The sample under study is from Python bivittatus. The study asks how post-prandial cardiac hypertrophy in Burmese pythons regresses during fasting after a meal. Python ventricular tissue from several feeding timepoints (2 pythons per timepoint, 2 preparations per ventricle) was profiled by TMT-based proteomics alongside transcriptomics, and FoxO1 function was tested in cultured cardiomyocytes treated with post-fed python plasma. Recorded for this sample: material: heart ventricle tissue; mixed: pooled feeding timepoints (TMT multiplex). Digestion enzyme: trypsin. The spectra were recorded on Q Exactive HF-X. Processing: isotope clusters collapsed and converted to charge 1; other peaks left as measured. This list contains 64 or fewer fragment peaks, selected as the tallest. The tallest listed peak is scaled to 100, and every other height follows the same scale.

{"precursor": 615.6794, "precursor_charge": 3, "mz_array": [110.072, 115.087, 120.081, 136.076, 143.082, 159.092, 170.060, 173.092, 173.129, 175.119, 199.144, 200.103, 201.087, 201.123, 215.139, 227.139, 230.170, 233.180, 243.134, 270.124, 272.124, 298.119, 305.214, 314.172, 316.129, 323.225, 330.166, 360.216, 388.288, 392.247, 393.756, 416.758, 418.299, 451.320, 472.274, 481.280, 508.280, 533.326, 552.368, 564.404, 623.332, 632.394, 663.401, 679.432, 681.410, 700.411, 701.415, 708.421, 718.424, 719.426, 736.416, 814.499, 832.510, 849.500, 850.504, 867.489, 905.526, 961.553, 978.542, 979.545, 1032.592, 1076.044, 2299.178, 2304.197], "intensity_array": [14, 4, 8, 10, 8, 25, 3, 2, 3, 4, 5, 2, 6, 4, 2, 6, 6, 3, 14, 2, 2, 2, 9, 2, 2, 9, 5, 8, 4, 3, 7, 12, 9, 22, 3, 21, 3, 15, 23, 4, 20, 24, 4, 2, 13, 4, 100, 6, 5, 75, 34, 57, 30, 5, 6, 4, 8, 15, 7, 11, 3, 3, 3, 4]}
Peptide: [+304.2071]-SSSGLLEWETK[+304.2071]
Probability: 0.99
PTMs: a TMTpro tag on the N-terminus and a TMTpro tag on K11; Molecular formula: C70[13C]14H135N15[15N]4O26; Matched intensity: 24%; Backbone bonds with an ion: 8 of 10; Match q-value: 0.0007; Protein match: Heterogeneous nuclear ribonucleoprotein L isoform X1 (HNRNPL, A0A9F2R6T5); Residues: 551-561; Species: Python bivittatus; Stretches of unproven order: S2-G4
Peak annotations:
736.416  b5
159.092  immonium W
552.368  y2
451.320  y1
623.332  b4
681.410  y3
305.214  tag ion
978.542  b7
708.421  a5
849.500  b6
867.489  y4
663.401  y3-H2O
392.247  b1